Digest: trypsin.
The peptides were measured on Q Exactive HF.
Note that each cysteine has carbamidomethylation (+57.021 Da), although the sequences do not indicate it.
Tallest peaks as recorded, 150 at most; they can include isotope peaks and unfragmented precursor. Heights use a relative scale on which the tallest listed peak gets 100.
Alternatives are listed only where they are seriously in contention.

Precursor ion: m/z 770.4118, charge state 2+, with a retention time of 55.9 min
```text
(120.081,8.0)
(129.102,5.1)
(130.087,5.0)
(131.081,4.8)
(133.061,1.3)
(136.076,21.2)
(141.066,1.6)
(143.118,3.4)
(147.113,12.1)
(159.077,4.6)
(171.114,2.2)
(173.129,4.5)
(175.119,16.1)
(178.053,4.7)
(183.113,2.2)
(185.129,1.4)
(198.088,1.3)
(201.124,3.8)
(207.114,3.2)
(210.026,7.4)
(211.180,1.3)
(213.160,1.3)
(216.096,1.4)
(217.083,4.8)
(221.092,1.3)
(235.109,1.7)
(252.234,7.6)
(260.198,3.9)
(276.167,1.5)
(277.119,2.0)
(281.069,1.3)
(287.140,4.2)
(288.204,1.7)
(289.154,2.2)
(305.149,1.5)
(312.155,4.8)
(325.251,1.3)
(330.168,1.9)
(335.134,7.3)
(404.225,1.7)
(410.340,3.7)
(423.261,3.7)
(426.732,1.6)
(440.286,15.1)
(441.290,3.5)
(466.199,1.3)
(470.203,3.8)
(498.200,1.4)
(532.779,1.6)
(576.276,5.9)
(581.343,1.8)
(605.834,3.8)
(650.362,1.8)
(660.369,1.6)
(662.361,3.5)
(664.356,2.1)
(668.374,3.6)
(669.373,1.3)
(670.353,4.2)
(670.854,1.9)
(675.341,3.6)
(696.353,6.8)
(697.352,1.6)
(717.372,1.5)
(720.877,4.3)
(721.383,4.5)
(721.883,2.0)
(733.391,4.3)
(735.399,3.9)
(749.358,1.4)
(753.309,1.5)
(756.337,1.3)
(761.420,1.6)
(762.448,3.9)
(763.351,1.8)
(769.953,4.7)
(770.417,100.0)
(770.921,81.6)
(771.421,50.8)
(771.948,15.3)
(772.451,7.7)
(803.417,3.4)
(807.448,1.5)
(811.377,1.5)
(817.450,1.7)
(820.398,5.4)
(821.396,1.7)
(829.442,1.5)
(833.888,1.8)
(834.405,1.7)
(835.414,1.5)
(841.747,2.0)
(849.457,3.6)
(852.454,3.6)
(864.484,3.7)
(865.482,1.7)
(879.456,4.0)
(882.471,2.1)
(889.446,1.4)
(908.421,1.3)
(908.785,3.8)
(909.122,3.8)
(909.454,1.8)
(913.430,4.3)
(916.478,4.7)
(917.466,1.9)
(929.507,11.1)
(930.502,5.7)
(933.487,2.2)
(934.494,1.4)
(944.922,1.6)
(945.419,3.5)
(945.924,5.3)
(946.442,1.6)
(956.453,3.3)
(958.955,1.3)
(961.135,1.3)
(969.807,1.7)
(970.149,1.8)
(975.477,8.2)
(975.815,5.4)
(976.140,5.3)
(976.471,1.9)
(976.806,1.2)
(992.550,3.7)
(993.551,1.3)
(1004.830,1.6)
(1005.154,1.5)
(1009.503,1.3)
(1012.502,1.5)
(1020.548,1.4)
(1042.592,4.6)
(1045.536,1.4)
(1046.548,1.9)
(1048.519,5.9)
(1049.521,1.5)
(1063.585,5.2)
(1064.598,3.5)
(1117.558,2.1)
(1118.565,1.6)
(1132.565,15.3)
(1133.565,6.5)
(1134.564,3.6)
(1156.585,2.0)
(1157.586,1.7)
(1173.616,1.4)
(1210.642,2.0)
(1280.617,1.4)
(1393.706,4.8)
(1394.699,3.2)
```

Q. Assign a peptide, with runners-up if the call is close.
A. VTEFAQGLRDYLK
Match confidence: 0.99
Could also be: none found

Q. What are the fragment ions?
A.
- F immonium, 120.081
- y1-H2O, 129.102
- y1-NH3, 130.087
- Y immonium, 136.076
- y1, 147.113
- a2, 173.129
- b2-H2O, 183.113
- b2, 201.124
- y2, 260.198
- b3-H2O, 312.155
- b3, 330.168
- y3, 423.261
- y10++, 605.834
- y11++, 670.353
- y11++ M+1, 670.854
- y12++, 720.877
- y12++ M+1, 721.383
- y12++ M+2, 721.883
- precursor-H2O++, 761.420
- y7, 864.484
- y7 M+1, 865.482
- y8, 992.550
- y8 M+1, 993.551
- y9-NH3, 1046.548
- y9, 1063.585
- b10, 1117.558
- b10 M+1, 1118.565
- y10, 1210.642
- b11, 1280.617
- b12, 1393.706
- b12 M+1, 1394.699

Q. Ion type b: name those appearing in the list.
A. b2, b3, b10, b11 and b12.